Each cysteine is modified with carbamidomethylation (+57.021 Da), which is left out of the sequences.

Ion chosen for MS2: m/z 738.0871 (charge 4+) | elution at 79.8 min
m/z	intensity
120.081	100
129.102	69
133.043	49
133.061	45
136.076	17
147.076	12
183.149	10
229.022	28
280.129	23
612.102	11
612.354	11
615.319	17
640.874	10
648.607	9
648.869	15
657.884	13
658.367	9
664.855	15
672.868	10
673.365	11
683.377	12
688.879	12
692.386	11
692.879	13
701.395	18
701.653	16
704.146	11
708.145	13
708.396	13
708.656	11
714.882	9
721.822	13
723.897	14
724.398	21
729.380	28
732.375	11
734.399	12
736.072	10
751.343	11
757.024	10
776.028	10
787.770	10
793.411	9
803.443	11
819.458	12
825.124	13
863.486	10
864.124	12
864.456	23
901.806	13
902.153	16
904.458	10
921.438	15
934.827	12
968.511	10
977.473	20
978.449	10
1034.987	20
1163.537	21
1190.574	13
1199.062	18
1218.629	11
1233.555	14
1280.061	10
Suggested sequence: KKFTQCNIEEYHDFLNSGGGACLFN
Conf.: highly likely, 90%
Modified residues: only the fixed ones
Theoretical neutral mass: 2948.3222 Da
Share of listed intensity explained: 37%
Cleavages seen: 8 of 24
Protein's organism: Homo sapiens
Neutral mass: 2948.319 Da
Residues the ladder does not order: F3-C6, N7-L15, N16-G19, C22-L23
Ion assignments:
120.081,immonium F
129.102,b2^2
133.043,immonium C(cam)
133.061,y1
136.076,immonium Y
280.129,y2
757.024,b19^3
776.028,b20^3
793.411,b6
977.473,b15^2
1163.537,b20^2
1199.062,b21^2

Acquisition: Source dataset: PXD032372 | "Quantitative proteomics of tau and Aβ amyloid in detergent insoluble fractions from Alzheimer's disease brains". Sample origin: Homo sapiens. Conditions of this sample: material: frontal cortex; clinical group: Alzheimer's disease. The peptides result from digestion with Lys-N. How were the spectra acquired? On Orbitrap Eclipse, using HCD.